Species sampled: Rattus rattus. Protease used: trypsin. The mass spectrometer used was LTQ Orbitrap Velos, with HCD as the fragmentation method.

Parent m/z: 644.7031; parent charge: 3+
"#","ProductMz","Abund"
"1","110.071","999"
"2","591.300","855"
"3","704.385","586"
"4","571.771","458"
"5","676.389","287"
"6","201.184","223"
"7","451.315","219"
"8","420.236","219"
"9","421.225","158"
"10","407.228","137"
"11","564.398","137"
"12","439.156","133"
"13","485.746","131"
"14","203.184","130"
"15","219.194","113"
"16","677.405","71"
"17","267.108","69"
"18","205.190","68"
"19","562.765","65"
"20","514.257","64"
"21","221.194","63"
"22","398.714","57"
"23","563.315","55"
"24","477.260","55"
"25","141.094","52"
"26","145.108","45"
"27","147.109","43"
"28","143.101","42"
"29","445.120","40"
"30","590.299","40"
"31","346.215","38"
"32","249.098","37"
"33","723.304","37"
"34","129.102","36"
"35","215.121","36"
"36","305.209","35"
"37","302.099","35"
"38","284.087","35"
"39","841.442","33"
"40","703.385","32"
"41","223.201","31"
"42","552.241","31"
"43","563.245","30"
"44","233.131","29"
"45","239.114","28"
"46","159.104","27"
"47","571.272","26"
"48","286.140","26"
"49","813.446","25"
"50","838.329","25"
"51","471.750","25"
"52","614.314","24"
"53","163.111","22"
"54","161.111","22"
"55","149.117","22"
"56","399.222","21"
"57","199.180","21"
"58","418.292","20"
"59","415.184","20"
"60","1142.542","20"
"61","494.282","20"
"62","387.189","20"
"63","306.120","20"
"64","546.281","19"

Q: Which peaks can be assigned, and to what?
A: y1 = 451.315; y2 = 564.398; b1 = 420.236; b2 = 477.260; b3 = 591.300; b4 = 704.385; b5 = 841.442; b5++ = 421.225; b6++ = 485.746; b7++ = 514.257; b8 = 1142.542; b8++ = 571.771; b8-H2O++ = 562.765; a4 = 676.389; a5 = 813.446; int HE-CO = 239.114; int HE-H2O = 249.098; int HE = 267.108; int EGD-H2O = 284.087; int GDI = 286.140; int EGD = 302.099; int GDII = 399.222; int EGDI = 415.184; int HEGD = 439.156; immonium H = 110.071; whole tag = 305.209

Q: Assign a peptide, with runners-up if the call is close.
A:
1. [iTRAQ8plex]-DGNLHEGDIILK[iTRAQ8plex], probability 0.99

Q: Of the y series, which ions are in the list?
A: y1 and y2.